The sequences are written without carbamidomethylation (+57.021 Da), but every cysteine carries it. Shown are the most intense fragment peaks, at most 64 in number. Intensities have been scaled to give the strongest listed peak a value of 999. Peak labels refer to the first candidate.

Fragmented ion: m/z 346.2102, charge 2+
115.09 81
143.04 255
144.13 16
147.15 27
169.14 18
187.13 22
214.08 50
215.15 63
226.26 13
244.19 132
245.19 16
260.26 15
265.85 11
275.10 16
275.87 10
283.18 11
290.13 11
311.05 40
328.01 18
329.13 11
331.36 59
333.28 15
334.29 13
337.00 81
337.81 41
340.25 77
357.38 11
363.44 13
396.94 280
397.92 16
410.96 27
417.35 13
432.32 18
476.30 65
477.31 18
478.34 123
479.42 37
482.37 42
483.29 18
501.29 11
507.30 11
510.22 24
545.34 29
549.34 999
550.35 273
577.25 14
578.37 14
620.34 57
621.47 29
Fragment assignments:
y(1): 147.15
y(3): 331.36
y(4): 478.34
y(5): 549.34
y(6): 620.34
b(2): 143.04
b(3): 214.08
b(6): 545.34
a(2): 115.09
parent-H2O^2+: 337.00
y(4) iso1: 479.42
y(5) iso1: 550.35
y(6) iso1: 621.47
Putative peptide: AAAFALK
How sure: confident
Alternative assignments: nothing close
Calculated monoisotopic mass: 690.4065 Da
Mass error: -0.9 ppm
Explained intensity: 64%
Bonds covered: 5 of 6
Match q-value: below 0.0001
Residues the ladder does not order: A5-L6

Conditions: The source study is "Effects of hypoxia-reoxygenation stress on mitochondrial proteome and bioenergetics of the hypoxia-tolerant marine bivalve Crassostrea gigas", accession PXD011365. The biological source of the sample is Magallana gigas. Sample conditions: material: gill mitochondria; extract: phosphoprotein-enriched mitochondrial proteins. Cleaved with trypsin. MS2 resolution: low (0.5 m/z tolerance).